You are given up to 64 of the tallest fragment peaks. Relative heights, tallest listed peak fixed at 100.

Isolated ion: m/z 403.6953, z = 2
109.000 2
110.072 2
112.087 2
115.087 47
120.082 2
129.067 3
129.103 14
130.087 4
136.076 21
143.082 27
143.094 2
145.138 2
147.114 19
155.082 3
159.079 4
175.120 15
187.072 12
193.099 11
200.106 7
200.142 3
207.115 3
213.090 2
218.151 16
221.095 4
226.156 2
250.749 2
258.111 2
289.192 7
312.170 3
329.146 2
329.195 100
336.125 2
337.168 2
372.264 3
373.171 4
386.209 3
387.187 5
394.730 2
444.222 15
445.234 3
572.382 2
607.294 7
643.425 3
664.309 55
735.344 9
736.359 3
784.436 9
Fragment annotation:
- 175.120: y1
- 329.195: y3
- 444.222: y4
- 664.309: y6
- 735.344: y7
- 143.082: b2
- 200.106: b3
- 312.170: y3-NH3
- 115.087: a2
- 129.067: internal AG
- 155.082: internal PG
- 193.099: internal GY-CO
- 213.090: internal DP
- 221.095: internal GY
- 112.087: R-NH3 immonium
- 136.076: Y immonium
Best hit: AAGYDPGR
Estimated confidence: 0.99
PTMs: none | Precursor error: +5.2 ppm | Intensity explained: 69% | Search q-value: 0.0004

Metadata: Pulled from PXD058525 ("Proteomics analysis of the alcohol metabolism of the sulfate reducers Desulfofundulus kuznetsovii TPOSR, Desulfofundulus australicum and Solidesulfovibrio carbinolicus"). The sample: material: cells; genotype: wild type; treatment: electron donor: methanol; dose: 20 mM; medium: sulfate basal medium with cobalt and vitamin B12; time: mid-exponential phase. The enzyme used for digestion was trypsin. Acquired on Orbitrap Exploris 480 with HCD.